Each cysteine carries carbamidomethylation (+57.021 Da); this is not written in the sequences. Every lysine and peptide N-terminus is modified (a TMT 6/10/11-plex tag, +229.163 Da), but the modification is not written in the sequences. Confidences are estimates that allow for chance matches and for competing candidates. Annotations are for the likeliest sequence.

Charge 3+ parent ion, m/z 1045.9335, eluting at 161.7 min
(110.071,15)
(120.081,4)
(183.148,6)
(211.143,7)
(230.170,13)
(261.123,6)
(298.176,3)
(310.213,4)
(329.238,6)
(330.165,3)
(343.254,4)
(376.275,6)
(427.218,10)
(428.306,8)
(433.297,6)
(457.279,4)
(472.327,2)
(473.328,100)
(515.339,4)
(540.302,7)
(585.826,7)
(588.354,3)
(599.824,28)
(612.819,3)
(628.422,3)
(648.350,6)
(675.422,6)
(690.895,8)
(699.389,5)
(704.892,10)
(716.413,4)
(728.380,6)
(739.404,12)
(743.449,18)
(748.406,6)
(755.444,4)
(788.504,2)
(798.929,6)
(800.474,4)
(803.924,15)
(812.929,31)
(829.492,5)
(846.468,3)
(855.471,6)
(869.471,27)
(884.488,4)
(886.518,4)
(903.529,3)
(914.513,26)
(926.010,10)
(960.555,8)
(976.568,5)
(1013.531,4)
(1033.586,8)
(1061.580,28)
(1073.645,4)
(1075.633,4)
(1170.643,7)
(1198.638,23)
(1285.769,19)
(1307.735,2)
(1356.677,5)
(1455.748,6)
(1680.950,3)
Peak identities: 376.275 y1, 473.328 y2, 588.354 y3, 716.413 y4, 829.492 y5, 976.568 y6, 1075.633 y7, 1285.769 y9, 329.238 b1, 428.306 b2, 515.339 b3, 628.422 b4, 743.449 b5, 800.474 b6, 914.513 b7, 1061.580 b8, 1198.638 b9, 599.824 b9^2+, 648.350 b10^2+, 704.892 b11^2+, 748.406 b12^2+, 812.929 b13^2+, 869.471 b14^2+, 926.010 b15^2+, 699.389 y4-NH3, 739.404 b12-H2O^2+, 803.924 b13-H2O^2+, 886.518 a7, 1033.586 a8, 1170.643 a9, 183.148 int. PL-CO, 211.143 int. PL, 298.176 int. PLS, 310.213 int. PLV, 330.165 int. LSE, 427.218 int. PLSE, 457.279 int. PLVF, 540.302 int. PLSEL, 110.071 imm H, 120.081 imm F, 230.170 tag ion
Likeliest peptide: VVSLDGNFHPLSELIPLVFIQDPK - 99%
PTMs: only the fixed ones
Theoretical neutral mass: 3134.7786 Da
Precursor mass error: +0.0 ppm
Backbone bonds with an ion: 22 of 23
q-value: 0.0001
Source protein: Alpha-2-macroglobulin (A2M, A0ABI7YCN6)

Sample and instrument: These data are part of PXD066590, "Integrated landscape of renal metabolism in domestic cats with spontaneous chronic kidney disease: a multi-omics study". The material is from Felis catus. Conditions of this sample: material: kidney medulla. The protease used was trypsin. The data come from Orbitrap Fusion Lumos.